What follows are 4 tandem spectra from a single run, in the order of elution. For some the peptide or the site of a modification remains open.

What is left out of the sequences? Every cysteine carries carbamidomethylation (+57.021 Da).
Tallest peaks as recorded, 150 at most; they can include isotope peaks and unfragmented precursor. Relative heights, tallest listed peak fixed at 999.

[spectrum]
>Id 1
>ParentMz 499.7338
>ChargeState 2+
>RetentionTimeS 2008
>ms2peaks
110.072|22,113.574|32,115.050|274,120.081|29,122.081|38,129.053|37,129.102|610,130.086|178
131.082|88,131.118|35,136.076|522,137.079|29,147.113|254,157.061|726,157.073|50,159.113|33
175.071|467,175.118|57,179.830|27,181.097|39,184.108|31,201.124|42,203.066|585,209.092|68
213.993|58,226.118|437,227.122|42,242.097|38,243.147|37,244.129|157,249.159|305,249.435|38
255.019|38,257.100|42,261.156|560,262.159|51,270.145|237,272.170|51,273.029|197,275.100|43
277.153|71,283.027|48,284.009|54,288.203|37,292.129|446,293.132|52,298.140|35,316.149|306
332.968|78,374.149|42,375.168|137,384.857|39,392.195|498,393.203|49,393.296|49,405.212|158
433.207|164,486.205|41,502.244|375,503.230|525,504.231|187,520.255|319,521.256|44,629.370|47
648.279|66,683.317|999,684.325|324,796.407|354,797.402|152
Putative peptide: SDLYQMNK 99%
Fragment annotation:
129.102 y1-H2O
130.086 y1-NH3
136.076 imm. Y
137.079 imm. Y 13C
147.113 y1
175.071 a2
203.066 b2
243.147 y2-H2O
244.129 y2-NH3
249.159 int. LY-CO
261.156 y2
262.159 y2 13C
277.153 int. LY
292.129 int. YQ
293.132 int. YQ 13C
298.140 b3-H2O
316.149 b3
374.149 int. QMN
375.168 y3-NH3
392.195 y3
405.212 int. LYQ
502.244 y4-H2O
503.230 y4-NH3
504.231 y4-NH3 13C
520.255 y4
521.256 y4 13C
683.317 y5
684.325 y5 13C
796.407 y6

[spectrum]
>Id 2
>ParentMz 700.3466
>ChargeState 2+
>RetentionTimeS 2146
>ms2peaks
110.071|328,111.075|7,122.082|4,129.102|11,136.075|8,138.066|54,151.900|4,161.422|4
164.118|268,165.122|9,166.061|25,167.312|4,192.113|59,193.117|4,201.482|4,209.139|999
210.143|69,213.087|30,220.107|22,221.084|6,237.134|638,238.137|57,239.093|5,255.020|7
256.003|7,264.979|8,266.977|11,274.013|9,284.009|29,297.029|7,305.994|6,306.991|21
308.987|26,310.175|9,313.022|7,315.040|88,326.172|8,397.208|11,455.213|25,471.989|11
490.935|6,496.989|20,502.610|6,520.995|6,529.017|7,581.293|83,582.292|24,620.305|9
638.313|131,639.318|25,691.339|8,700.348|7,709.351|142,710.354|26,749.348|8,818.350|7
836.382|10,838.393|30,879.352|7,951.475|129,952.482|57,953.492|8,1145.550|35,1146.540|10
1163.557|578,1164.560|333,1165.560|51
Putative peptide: HVPDLEAGPSSYK 99%
Fragment annotation:
110.071 imm. H
111.075 imm. H 13C
129.102 y1-H2O
136.075 imm. Y
209.139 a2
210.143 a2 13C
213.087 int. PD
237.134 b2
238.137 b2 13C
310.175 y2
326.172 int. PDL
397.208 y3
455.213 int. PDLE
581.293 y5
582.292 y5 13C
620.305 y6-H2O
638.313 y6
639.318 y6 13C
691.339 b6
700.348 precursor²⁺
709.351 y7
710.354 y7 13C
838.393 y8
951.475 y9
952.482 y9 13C
953.492 y9 13C2
1145.550 y11-H2O
1146.540 y11-NH3
1163.557 y11
1164.560 y11 13C
1165.560 y11 13C2

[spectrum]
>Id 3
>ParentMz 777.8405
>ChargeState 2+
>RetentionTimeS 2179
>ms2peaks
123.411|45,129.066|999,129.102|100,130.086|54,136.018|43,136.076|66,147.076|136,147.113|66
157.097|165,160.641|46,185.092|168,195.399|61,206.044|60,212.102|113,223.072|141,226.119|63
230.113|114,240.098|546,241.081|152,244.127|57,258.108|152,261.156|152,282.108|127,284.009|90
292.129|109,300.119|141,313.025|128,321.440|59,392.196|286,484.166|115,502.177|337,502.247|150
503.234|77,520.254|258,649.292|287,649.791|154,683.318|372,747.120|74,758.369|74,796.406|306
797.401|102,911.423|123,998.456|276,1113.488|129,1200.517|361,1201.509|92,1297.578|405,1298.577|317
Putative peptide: Q[+0.9840]QPSDSDLYQMNK 65%; or QQ[+0.9840]PSDSDLYQMNK 35%
Fragment annotation (first sequence):
129.102 y1-H2O
130.086 y1-NH3
136.076 imm. Y
147.113 y1
157.097 int. PS-CO
185.092 int. PS
226.119 int. QP
230.113 a2
240.098 b2-H2O
241.081 b2-NH3
244.127 y2-NH3
258.108 b2
261.156 y2
282.108 int. PSD-H2O
292.129 int. YQ
300.119 int. PSD
392.196 y3
502.177 int. PSDSD
502.247 y4-H2O
520.254 y4
649.292 y11²⁺
649.791 y11²⁺ 13C
683.318 y5
796.406 y6
911.423 y7
998.456 y8
1113.488 y9
1200.517 y10
1297.578 y11
1298.577 y11 13C

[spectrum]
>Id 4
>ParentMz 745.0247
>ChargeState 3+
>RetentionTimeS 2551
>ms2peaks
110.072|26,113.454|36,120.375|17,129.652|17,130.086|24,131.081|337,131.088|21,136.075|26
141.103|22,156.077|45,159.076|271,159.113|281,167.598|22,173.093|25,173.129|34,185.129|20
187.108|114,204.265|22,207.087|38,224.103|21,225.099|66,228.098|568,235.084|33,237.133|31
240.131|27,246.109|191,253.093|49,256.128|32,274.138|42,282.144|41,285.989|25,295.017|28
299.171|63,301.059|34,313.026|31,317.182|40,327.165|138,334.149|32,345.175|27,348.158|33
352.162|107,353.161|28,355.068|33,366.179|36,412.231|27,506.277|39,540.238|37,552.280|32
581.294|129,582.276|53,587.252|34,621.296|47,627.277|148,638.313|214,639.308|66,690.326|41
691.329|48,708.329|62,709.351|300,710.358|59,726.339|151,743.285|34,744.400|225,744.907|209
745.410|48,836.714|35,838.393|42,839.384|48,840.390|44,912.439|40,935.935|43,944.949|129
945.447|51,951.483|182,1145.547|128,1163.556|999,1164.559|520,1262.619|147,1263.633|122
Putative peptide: SASVSSSLN[+0.9840]HVPDLEAGPSSYK 90%
Fragment annotation:
110.072 imm. H
130.086 y1-NH3
131.081 a2
136.075 imm. Y
159.076 b2
159.113 int. SV-CO
187.108 int. SV
225.099 int. N[+0.9840]H-CO
228.098 b3-H2O
237.133 int. HV
246.109 b3
253.093 int. N[+0.9840]H
256.128 int. SVS-H2O
274.138 int. SVS
282.144 y5-H2O²⁺
317.182 a4
327.165 b4-H2O
345.175 b4
352.162 int. N[+0.9840]HV
366.179 int. LN[+0.9840]H
581.294 y5
582.276 y11²⁺
638.313 y6
709.351 y7
710.358 y7 13C
838.393 y8
935.935 y18-H2O²⁺
944.949 y18²⁺
945.447 y18²⁺ 13C
951.483 y9
1145.547 y11-H2O
1163.556 y11
1164.559 y11 13C
1262.619 y12
1263.633 y12 13C

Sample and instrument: Sample: Homo sapiens. Which fragmentation method? HCD.